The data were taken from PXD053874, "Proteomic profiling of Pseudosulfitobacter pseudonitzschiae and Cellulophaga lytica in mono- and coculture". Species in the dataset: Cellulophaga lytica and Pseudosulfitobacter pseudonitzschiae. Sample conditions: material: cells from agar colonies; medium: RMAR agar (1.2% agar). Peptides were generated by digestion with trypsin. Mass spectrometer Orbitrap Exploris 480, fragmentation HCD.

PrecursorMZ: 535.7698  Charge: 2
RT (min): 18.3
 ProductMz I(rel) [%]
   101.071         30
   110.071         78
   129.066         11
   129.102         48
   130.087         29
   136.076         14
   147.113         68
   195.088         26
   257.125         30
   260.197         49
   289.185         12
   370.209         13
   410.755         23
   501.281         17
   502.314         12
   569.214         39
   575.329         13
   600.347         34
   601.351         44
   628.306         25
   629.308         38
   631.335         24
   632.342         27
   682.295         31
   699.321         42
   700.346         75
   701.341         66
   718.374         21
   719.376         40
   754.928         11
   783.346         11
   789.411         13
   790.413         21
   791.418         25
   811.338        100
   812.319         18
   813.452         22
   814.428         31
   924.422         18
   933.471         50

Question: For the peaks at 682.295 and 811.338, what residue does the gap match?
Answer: Subtraction gives 129.043, which matches the residue mass of glutamate (E) (129.043).

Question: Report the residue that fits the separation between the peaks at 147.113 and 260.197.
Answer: Between the peaks lies a gap of 113.084, matching leucine or isoleucine (L/I), for which the residue mass is 113.084.

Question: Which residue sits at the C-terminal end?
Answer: K, lysine.

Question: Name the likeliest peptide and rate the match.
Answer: HGQMDLEIK
Probability: 99%

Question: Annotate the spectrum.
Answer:
b(7) 811.338
immonium H 110.071
y(1) 147.113
y(8) 933.471
y(2) 260.197
y(1)-H2O 129.102
b(5) 569.214
b(6) 682.295
immonium Q 101.071
y(1)-NH3 130.087
b(2) 195.088
b(8) 924.422
a(7) 783.346
Probable second peptide in the scan: GAQIVVATPGR, charge 2, m/z 534.81; its peaks: b(2) 129.066, b(3) 257.125, b(4) 370.209, y(5) 501.281, y(6) 600.347